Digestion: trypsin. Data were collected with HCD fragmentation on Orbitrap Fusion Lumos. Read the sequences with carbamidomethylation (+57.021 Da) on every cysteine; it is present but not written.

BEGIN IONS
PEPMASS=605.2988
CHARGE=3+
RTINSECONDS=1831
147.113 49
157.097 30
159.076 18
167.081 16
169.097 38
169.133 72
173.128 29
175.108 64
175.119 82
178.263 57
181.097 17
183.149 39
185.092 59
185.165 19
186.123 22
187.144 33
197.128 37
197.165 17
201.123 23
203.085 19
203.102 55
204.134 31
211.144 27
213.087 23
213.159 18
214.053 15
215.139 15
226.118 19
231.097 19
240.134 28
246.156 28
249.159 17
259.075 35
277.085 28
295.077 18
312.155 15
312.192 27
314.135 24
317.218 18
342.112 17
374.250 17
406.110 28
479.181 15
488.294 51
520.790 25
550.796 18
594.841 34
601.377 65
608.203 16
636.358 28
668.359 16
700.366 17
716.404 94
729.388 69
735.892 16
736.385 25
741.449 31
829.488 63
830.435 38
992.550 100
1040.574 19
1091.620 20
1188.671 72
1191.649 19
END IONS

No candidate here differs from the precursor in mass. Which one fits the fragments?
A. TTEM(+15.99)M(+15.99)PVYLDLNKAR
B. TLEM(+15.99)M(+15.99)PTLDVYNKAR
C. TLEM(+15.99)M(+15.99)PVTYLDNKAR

A (TTEM(+15.99)M(+15.99)PVYLDLNKAR). In terms of matched b and y ions, the counts are 14 for A, 5 for B and 6 for C.

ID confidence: 0.99
Marked peaks: 175.119 -> y1, 246.156 -> y2, 374.250 -> y3, 488.294 -> y4, 601.377 -> y5, 716.404 -> y6, 829.488 -> y7, 992.550 -> y8, 1091.620 -> y9, 1188.671 -> y10, 594.841 -> y10²⁺, 668.359 -> y11²⁺, 203.102 -> b2, 479.181 -> b4, 636.358 -> y11-CH4SO²⁺, 185.092 -> b2-H2O, 314.135 -> b3-H2O, 608.203 -> b5-H2O, 175.108 -> a2, 169.133 -> internal-PV-CO, 197.128 -> internal-PV, 213.087 -> internal-TE-H2O, 231.097 -> internal-TE, 259.075 -> internal-EM(+15.99)-H2O, 277.085 -> internal-EM(+15.99), 295.077 -> internal-M(+15.99)M(+15.99)